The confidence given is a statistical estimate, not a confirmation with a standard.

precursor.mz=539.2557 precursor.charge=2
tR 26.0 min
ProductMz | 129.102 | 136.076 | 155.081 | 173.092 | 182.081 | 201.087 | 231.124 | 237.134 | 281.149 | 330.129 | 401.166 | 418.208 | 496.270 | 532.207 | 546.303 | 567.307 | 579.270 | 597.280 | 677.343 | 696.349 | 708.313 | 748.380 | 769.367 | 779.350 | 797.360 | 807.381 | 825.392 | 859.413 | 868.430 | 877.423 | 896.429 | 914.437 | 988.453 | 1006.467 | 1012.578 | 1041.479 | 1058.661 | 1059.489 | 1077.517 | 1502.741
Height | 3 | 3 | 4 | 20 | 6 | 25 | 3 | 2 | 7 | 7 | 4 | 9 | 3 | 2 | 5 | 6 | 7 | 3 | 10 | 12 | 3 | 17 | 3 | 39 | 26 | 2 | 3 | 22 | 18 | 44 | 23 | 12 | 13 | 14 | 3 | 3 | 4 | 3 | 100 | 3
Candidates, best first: {"AEEAMKHVY": 0.99}
Molecular formula: C47H72N12O15S; Theoretical neutral mass: 1076.4961 Da; Precursor mass error: +0.7 ppm; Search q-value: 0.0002; Protein's organism: Homo sapiens; Order taken from the database: none
Fragment ions: 877.423 [y7], 779.350 [b7-H2O], 797.360 [b7], 201.087 [b2], 896.429 [b8], 859.413 [y7-H2O], 173.092 [a2], 868.430 [a8], 748.380 [y6], 1006.467 [y8], 988.453 [y8-H2O], 677.343 [y5], 418.208 [y3], 281.149 [y2], 330.129 [b3], 182.081 [y1], 546.303 [y4], 401.166 [b4], 136.076 [imm Y], 769.367 [a7], 496.270 [internal MKHV], 237.134 [internal HV], 532.207 [b5]

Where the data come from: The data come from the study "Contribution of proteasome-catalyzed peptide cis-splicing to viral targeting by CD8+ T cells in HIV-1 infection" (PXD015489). Source organism: Homo sapiens. Conditions of this sample: strain: C8166; material: T cell line cells; treatment: uninfected; extract: HLA class I-bound peptides (W6/32 immunoprecipitation). Was there a digestion step? No, the peptides were measured without protease treatment. Mass spectrometer used: Orbitrap Fusion Lumos.